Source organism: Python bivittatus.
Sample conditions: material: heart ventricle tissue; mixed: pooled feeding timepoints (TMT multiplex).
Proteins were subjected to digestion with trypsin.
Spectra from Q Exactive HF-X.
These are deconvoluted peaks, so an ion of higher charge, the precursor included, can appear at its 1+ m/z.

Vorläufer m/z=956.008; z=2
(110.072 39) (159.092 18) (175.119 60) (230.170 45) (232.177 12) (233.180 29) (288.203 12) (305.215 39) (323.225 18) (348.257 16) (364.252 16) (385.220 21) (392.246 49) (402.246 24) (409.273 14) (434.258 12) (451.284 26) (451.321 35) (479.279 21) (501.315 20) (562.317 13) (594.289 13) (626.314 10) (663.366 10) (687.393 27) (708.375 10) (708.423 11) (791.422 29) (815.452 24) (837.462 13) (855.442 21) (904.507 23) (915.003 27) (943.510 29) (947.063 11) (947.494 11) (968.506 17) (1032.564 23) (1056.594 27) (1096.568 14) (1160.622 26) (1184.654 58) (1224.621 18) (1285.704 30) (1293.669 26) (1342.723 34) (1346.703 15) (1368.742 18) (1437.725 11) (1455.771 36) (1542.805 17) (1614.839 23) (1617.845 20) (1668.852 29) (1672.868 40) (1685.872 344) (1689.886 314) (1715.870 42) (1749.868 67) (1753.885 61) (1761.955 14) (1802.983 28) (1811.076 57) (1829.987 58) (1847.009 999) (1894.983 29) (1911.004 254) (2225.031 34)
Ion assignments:
175.119	y1
288.203	y2
402.246	y3
501.315	y4
687.393	y5
815.452	y6
943.510	y7
1056.594	y8
1184.654	y9
1285.704	y10
392.246	b1
479.279	b2
626.314	b3
968.506	b6
1096.568	b7
1224.621	b8
385.220	y3-NH3
1368.742	y11-CH4SO
1455.771	y12-CH4SO
562.317	b3-CH4SO
663.366	b4-CH4SO
791.422	b5-CH4SO
904.507	b6-CH4SO
1032.564	b7-CH4SO
1160.622	b8-CH4SO
1346.703	b9-CH4SO
364.252	a1
451.284	a2
947.494	parent-NH3^2+
1911.004	parent
159.092	imm. W
305.215	cleaved tag
Candidates, best first:
1. (+304.21)-SSM(+15.99)TQLQQWVNLR | 90%
PTMs: a TMTpro tag on the N-terminus and oxidation on M3
Formula: C76[13C]7H136N22[15N]2O25S
Theoretical neutral mass: 1910.0005 Da
Cleavages seen: 12 of 12
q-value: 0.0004
Protein: Pleckstrin homology domain-containing family A member 6 (PLEKHA6, A0A9F5IS43)
Protein positions: 362-374
Protein's organism: Python bivittatus
Measured neutral mass: 1910.001 Da
Residues whose order the peaks leave open: none